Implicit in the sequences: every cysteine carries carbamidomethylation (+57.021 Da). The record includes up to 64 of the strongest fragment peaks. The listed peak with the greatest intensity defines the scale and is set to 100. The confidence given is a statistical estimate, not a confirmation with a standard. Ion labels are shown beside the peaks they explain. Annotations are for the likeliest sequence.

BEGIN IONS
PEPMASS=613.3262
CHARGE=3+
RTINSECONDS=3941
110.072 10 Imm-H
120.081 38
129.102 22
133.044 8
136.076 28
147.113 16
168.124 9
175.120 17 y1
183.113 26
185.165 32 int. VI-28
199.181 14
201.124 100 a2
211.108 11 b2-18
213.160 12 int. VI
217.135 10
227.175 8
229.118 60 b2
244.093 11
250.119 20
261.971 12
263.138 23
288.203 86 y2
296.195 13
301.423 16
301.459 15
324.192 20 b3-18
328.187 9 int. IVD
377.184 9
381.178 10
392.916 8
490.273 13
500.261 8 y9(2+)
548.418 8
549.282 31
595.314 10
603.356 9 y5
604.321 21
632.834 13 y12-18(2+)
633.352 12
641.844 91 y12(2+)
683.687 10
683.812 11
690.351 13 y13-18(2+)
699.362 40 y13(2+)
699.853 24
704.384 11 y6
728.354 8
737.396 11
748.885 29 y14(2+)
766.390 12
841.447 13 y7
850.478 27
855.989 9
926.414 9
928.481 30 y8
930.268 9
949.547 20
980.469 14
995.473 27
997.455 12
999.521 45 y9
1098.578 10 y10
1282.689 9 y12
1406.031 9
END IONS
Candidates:
  EVIVDPSVASHTLSN(+0.98)LR 98%
Mods: deamidation on N15
Mass error: -0.7 ppm
Explained intensity: 52%
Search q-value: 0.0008
Precursor neutral mass: 1836.957 Da

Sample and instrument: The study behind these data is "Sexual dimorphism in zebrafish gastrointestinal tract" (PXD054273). The specimen is from Danio rerio. Recorded for this sample: material: gastrointestinal tract. The digestion used trypsin. Peptides were fragmented with HCD and the spectra were recorded on Q Exactive HF.